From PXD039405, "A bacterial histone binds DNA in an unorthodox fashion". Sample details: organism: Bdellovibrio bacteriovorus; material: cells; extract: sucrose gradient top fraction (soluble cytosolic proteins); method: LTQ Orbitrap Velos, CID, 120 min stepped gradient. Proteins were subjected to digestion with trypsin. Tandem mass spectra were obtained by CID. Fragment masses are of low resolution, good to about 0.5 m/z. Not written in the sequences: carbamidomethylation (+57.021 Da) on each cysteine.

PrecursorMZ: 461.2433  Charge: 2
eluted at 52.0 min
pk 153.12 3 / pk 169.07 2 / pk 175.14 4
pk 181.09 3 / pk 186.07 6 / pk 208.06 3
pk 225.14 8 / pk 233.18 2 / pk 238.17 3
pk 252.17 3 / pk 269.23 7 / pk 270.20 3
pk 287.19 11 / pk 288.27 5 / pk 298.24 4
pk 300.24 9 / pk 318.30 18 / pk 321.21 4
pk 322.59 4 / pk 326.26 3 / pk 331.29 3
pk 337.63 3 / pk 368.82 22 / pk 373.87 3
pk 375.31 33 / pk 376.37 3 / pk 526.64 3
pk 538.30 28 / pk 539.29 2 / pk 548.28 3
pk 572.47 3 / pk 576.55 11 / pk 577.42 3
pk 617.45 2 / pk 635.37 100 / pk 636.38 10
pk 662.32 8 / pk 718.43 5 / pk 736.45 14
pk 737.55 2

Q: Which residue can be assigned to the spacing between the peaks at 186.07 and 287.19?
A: Peak-to-peak difference 101.12; matches threonine (T), residue mass 101.05.

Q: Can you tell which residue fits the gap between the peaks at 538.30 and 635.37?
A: The gap equals 97.07 and corresponds to proline (P), which has a residue mass of 97.05.

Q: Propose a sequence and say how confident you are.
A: ANTPYSLR, probability 99%

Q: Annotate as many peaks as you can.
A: {"y1": 175.14, "y2": 288.27, "y3": 375.31, "y4": 538.30, "y5": 635.37, "y5++": 318.30, "y6": 736.45, "y6++": 368.82, "b2": 186.07, "b3": 287.19, "y6-H2O": 718.43, "b2-NH3": 169.07, "b3-H2O": 269.23, "y3 M+1": 376.37, "y4 M+1": 539.29, "y5 M+1": 636.38, "y6 M+1": 737.55}

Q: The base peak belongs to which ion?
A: That peak, m/z 635.37, is y5: the last 5 residues (PYSLR), charge 1+.